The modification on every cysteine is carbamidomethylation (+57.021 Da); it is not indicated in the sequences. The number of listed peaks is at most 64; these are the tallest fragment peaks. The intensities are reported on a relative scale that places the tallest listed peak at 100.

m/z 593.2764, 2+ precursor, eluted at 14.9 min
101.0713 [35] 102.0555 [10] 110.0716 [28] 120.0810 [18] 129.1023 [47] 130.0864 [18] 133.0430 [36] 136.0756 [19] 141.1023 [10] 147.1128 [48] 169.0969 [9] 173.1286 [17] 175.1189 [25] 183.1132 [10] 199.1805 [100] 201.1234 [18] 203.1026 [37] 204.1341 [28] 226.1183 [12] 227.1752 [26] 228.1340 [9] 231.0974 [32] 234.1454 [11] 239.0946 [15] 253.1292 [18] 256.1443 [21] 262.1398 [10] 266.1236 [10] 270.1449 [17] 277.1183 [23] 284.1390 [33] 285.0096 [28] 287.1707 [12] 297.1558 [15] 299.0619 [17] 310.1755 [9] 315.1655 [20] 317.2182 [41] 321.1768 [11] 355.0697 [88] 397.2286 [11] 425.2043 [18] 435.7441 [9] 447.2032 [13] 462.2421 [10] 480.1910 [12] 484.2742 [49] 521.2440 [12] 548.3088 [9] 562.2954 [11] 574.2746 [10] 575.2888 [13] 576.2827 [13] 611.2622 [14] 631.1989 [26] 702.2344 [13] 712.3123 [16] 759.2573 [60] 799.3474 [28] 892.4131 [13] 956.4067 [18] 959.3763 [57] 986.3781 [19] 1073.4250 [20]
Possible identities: {"LLCSTGEYDK": 0.99}
Chemical formula: C50H80N12O19S
Precursor error: -0.1 ppm
Matched intensity: 32%
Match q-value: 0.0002
Taxon: Homo sapiens
Neutral mass: 1184.538 Da
Order taken from the database: G6-E7
Matched peaks:
147.11,y1
262.14,y2
425.20,y3
611.26,y5
712.31,y6
799.35,y7
959.38,y8
480.19,y8 2+
227.18,b2
575.29,b5
129.10,y1-H2O
130.09,y1-NH3
199.18,a2
102.06,imm. E
133.04,imm. C(cam)
136.08,imm. Y

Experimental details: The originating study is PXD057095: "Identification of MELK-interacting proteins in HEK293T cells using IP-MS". Source species: Homo sapiens. Sample details: strain: HEK293T; material: cell lysate; extract: anti-FLAG immunoprecipitate, 3×FLAG peptide eluate; time: 48 h after transfection. Peptides were produced with trypsin as the protease. Instrument: Q Exactive HF, HCD.